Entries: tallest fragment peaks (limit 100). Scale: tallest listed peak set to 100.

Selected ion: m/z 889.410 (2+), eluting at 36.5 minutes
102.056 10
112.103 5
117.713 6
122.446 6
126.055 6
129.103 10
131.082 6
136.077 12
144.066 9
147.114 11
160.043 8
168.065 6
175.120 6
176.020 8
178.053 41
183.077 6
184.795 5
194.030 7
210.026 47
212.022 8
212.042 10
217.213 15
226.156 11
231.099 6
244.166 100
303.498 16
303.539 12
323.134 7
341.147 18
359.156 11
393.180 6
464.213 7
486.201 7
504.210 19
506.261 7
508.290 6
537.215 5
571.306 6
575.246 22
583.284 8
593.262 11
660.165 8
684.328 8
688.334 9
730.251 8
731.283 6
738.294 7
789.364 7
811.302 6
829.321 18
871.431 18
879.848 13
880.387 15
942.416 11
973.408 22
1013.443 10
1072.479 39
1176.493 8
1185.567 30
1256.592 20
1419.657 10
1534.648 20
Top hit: EAGTYAIVC(cam)ETHSDPK
Confidence: confident
PTMs: carbamidomethylation on C9 | Elemental formula: C75H116N20O28S | Calculated mass: 1776.7989 Da | Bond coverage: 10 of 15 | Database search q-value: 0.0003 | Precursor neutral mass: 1776.805 Da
Identified fragments:
147.114 → y1
244.166 → y2
583.284 → y5
684.328 → y6
973.408 → y8
1072.479 → y9
1185.567 → y10
1256.592 → y11
1419.657 → y12
789.364 → y14++
359.156 → b4
593.262 → b6
1534.648 → b14
129.103 → y1-H2O
226.156 → y2-H2O
183.077 → b2-H2O
341.147 → b4-H2O
504.210 → b5-H2O
575.246 → b6-H2O
688.334 → b7-H2O
102.056 → a1
880.387 → precursor-H2O++
231.099 → internal ET
393.180 → internal AGTY
136.077 → imm(Y)

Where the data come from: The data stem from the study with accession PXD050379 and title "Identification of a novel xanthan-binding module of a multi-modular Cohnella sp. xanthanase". The sample is from Cohnella sp. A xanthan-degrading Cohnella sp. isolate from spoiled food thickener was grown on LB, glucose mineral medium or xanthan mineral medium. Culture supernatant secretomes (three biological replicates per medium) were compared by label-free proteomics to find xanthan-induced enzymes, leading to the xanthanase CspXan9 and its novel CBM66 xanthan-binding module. Experimental condition: strain: 56 VKM B-36720; genome: JAZDQE000000000; material: culture supernatant (secretome); extract: in-gel tryptic digest. The protein sample was treated with trypsin for digestion. Acquisition details: instrument Q Exactive HF, fragmentation HCD.